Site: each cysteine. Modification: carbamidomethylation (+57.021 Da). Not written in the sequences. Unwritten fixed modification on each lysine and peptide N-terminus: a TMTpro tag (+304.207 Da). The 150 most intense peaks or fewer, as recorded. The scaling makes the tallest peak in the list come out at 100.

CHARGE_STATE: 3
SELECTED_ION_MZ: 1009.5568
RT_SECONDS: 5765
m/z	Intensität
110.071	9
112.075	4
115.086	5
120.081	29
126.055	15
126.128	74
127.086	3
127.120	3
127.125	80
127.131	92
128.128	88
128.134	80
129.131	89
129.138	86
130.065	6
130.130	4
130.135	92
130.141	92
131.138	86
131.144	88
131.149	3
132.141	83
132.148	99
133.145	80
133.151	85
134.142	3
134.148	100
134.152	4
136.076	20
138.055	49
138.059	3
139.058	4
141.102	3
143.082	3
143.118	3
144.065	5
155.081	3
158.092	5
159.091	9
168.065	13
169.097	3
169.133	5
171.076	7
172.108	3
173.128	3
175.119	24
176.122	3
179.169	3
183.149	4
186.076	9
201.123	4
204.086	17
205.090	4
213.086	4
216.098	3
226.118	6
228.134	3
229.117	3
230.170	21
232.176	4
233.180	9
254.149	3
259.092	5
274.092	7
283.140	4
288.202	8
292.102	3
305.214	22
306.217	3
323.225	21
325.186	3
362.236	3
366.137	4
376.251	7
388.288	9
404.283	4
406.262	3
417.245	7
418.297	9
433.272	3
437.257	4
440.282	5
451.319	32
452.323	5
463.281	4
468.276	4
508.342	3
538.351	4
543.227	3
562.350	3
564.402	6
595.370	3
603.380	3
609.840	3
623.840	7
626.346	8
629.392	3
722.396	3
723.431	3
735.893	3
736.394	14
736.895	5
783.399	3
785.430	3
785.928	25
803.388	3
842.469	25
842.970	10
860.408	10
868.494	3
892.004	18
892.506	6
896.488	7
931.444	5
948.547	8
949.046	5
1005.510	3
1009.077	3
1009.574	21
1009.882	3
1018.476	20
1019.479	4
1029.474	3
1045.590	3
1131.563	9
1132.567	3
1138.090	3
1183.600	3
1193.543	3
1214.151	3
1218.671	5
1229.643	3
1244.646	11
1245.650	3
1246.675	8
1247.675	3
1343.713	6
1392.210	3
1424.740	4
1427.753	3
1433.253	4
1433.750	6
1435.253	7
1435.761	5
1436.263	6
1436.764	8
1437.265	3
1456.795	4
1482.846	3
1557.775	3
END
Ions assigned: 175.119 -> y1 +R, 288.202 -> y2 +I, 417.245 -> y3 +E, 803.388 -> y7, 860.408 -> y8 +G, 931.444 -> y9 +A, 1018.476 -> y10 +S, 1131.563 -> y11 +I, 1244.646 -> y12 +L, 1456.795 -> y14 +LV, 376.251 -> b1 +A, 433.272 -> b2 +G, 1246.675 -> b10, 623.840 -> b10++, 1343.713 -> b11 +P, 736.394 -> b12++ +Q, 785.928 -> b13++ +V, 842.469 -> b14++ +L, 892.004 -> b15++ +V, 948.547 -> b16++ +L, 158.092 -> y1-NH3, 1229.643 -> b10-NH3, 1218.671 -> a10, 216.098 -> int(SAG), 226.118 -> int(AGP), 254.149 -> int(GVP), 325.186 -> int(VPQ), 305.214 -> whole tag, 126.128 -> reporter, 127.120 -> reporter, 127.125 -> reporter, 127.131 -> reporter, 128.128 -> reporter, 128.134 -> reporter, 129.131 -> reporter, 129.138 -> reporter, 130.130 -> reporter, 130.135 -> reporter, 130.141 -> reporter, 131.138 -> reporter, 131.144 -> reporter, 131.149 -> reporter, 132.141 -> reporter, 132.148 -> reporter, 133.145 -> reporter, 133.151 -> reporter, 134.142 -> reporter, 134.148 -> reporter, 134.152 -> reporter, 176.122 -> y1 isotope, 306.217 -> whole tag isotope, 736.895 -> b12++ isotope, 842.970 -> b14++ isotope, 892.506 -> b15++ isotope, 949.046 -> b16++ isotope, 1019.479 -> y10 isotope, 1132.567 -> y11 isotope, 1245.650 -> y12 isotope, 1247.675 -> b10 isotope
Ranked matches:
* AGGSRVEEGVPQVLVLISAGPSSDEIR, 90%
Modified residues: only the fixed ones | Bond coverage: 16 of 26 | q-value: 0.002 | Protein match: Collagen alpha-3(VI) chain (COL6A3, P12111) | Residues: 337-363 | Taxon: Homo sapiens | Precursor neutral mass: 3025.649 Da | Residues the ladder does not order: G3-V10, P21-D24

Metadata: The sample derives from Homo sapiens. The sample was digested using trypsin. Which instrument and fragmentation? Orbitrap Exploris 480 and HCD.